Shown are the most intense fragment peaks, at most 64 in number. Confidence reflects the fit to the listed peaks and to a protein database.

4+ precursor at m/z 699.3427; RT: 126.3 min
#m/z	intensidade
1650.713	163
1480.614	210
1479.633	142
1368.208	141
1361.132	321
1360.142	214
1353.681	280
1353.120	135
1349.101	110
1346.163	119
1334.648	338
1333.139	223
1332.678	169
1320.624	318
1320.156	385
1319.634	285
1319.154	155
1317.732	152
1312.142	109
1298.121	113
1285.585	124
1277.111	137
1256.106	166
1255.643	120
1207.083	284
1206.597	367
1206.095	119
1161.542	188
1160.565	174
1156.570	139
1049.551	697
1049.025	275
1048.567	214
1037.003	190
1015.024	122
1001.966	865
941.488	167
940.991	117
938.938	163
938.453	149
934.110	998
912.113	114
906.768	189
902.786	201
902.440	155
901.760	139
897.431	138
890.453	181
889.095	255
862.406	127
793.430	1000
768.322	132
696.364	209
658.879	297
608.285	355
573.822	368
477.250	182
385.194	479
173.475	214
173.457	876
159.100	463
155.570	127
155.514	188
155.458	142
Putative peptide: NLMTMC[Carbamidomethyl]FTYYHLGKPQLPPTEPR
How sure: 90%
Theoretical neutral mass: 2793.3441 Da
Backbone bonds with an ion: 10 of 22
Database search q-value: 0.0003
Neutral mass: 2793.342 Da
Interpreted peaks: 793.430 [z7], 1001.966 [c16++], 385.194 [z3], 159.100 [z1], 573.822 [z10++], 608.285 [c5], 658.879 [z12++], 696.364 [y6], 477.250 [c4], 890.453 [z15++], 941.488 [z16++ 13C], 1319.154 [c22++], 1479.633 [c11], 768.322 [c6], 1206.095 [c20++], 940.991 [z16++]

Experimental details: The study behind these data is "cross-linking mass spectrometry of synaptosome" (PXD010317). The biological source of the sample is Mus musculus. Experimental condition: run type: fraction series; strain: C57BL/6; material: hippocampus; extract: synaptosome fraction; treatment: DSSO cross-linking; fraction: SCX fraction 17. The sample was digested using trypsin. These are ETD spectra acquired on LTQ Orbitrap Elite.